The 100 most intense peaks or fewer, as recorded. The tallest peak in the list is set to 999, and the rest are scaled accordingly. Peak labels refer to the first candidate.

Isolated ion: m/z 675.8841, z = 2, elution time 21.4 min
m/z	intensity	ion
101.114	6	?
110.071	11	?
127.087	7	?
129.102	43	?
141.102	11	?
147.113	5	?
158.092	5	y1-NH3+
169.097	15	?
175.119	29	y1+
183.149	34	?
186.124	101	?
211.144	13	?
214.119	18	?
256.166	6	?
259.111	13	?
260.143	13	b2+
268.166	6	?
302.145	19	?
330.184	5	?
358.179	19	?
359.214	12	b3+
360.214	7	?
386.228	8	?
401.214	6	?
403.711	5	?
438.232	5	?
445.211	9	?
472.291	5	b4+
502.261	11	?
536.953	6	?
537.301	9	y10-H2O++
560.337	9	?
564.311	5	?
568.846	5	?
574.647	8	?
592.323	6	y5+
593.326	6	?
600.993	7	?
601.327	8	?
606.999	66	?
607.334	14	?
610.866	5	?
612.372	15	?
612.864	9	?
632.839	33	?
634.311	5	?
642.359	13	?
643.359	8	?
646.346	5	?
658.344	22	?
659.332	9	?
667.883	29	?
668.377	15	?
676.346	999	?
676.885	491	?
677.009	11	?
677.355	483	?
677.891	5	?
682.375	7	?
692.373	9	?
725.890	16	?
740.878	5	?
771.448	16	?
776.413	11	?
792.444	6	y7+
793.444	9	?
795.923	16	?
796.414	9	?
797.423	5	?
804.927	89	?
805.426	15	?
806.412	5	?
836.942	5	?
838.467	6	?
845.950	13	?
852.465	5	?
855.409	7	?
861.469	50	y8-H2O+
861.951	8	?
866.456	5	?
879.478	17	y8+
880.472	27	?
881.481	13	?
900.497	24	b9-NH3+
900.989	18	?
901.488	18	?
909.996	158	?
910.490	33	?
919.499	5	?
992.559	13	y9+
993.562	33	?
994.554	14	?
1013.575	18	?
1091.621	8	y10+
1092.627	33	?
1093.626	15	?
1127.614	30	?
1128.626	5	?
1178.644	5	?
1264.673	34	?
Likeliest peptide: MKVLSSLASMKR (90%)
Mods: none
Chemical formula: C57H107N17O16S2
Explained intensity: 5%
Bond coverage: 6 of 11
From protein: Large ribosomal subunit protein bL36 (rpmJ, B2ULH4)
Location: 91-102
Species: Akkermansia muciniphila
Order not fixed by the main ion series: M1-K2, S6-L7, A8-K11

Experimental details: The sample derives from Akkermansia muciniphila ATCC BAA-835. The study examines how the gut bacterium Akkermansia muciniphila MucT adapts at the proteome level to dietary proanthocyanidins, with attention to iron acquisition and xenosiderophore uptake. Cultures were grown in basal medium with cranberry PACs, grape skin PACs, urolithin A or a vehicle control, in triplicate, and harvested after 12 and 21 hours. Experimental condition: strain: MucT (ATCC BAA-835); material: cells; medium: basal medium; treatment: vehicle control; time: 12 h. enzyme=trypsin. Instrument = Orbitrap Exploris 480; fragmentation = HCD.